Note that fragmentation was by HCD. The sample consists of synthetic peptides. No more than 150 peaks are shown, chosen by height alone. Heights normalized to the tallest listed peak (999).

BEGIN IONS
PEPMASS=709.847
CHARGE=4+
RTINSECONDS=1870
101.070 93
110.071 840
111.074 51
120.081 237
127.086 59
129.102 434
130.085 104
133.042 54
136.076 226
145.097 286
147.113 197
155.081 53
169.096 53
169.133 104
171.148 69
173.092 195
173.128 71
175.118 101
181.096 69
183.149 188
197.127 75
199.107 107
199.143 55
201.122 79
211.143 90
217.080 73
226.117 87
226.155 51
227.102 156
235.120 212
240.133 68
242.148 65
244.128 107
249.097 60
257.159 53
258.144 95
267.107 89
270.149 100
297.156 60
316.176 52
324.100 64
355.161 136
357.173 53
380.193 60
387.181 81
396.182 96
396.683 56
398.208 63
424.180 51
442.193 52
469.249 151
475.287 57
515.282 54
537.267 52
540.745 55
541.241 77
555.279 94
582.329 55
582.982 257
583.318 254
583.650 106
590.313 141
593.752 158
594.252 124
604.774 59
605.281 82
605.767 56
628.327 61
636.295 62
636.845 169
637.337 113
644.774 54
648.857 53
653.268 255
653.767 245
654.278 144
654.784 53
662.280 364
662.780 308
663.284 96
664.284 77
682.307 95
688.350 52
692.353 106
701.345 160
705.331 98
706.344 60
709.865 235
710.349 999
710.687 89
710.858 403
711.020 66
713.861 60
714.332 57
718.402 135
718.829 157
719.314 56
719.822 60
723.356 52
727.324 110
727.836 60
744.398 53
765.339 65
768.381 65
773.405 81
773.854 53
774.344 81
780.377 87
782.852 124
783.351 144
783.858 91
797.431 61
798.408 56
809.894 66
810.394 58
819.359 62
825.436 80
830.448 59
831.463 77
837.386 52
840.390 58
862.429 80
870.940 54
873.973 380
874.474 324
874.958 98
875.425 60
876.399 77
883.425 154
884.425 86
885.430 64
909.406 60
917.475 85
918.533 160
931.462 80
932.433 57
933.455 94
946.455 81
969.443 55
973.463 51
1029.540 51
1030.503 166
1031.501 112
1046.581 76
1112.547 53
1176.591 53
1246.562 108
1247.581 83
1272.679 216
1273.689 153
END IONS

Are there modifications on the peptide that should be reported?
Yes, the peptide is modified: carbamidomethylation on C5.

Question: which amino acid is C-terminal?
It is lysine (K).

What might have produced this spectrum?
HPVTC(+57.02)SHFNQDLQPEQSIKDSLQK (99%)

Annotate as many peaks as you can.
- y1, 147.113
- y4, 475.287
- y5, 590.313
- y6, 718.402
- y8, 918.533
- y9, 1046.581
- y11, 1272.679
- y11^2, 636.845
- b2, 235.120
- b6, 682.307
- b7, 819.359
- b9^2, 540.745
- b10^2, 604.774
- b11^2, 662.280
- b12^2, 718.829
- b13^2, 782.852
- y1-H2O, 129.102
- y1-NH3, 130.085
- y2-H2O, 257.159
- y2-NH3, 258.144
- y9-NH3, 1029.540
- y9-NH3^2, 515.282
- y11-NH3^2, 628.327
- y12-NH3^2, 692.353
- y19-H2O^2, 1112.547
- b3-H2O, 316.176
- b11-H2O^2, 653.268
- b13-H2O^2, 773.854
- b13-NH3^2, 774.344
- precursor-H2O^4, 705.331
- int(QPE), 355.161
- int(PEQS), 442.193
- int(PEQSI), 555.279
- imm. Q, 101.070
- imm. H, 110.071
- imm. F, 120.081
- imm. C(cam), 133.042
- imm. H 13C, 111.074
- b10^2 13C, 605.281
- b11-H2O^2 13C, 653.767
- b11^2 13C, 662.780
- b11^2 13C2, 663.284
- b13^2 13C, 783.351
- b13^2 13C2, 783.858
- y11 13C, 1273.689